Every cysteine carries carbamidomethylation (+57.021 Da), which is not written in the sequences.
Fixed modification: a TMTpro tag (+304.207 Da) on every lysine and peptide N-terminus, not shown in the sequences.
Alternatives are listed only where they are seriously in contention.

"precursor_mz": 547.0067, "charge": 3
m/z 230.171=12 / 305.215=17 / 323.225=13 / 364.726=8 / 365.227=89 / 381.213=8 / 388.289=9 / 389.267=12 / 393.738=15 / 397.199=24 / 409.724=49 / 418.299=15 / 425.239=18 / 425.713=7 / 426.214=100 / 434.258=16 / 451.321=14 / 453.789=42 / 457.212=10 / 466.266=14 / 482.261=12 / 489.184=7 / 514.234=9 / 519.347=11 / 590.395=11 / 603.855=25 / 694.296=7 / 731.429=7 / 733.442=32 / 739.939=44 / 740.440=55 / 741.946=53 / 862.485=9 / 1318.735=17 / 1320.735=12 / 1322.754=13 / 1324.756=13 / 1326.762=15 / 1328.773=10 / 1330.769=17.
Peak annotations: 305.215 -> whole tag; 389.267 -> y4++; 418.299 -> b1; 451.321 -> y1; 453.789 -> y5++; 519.347 -> b2; 590.395 -> y2-NH3; 733.442 -> b4; 862.485 -> b5
Rank 1: LTVDEAVRK
Chance of being right: 98%
Alternatives: none
Mods: only the fixed ones; Chemical formula: C60[13C]14H129N15[15N]4O21; Theoretical neutral mass: 1637.9962 Da; Error: +1.3 ppm; Explained intensity: 19%; Backbone bonds with an ion: 5 of 8; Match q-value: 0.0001; Taxon: Mus musculus; Observed mass: 1637.998 Da

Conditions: The sample derives from Mus musculus. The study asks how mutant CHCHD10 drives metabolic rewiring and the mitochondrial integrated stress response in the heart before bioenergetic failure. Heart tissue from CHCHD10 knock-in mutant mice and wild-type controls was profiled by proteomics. Conditions of this sample: material: heart. Peptides were produced with trypsin as the protease. Mass spectrometer Orbitrap Fusion Lumos, fragmentation HCD.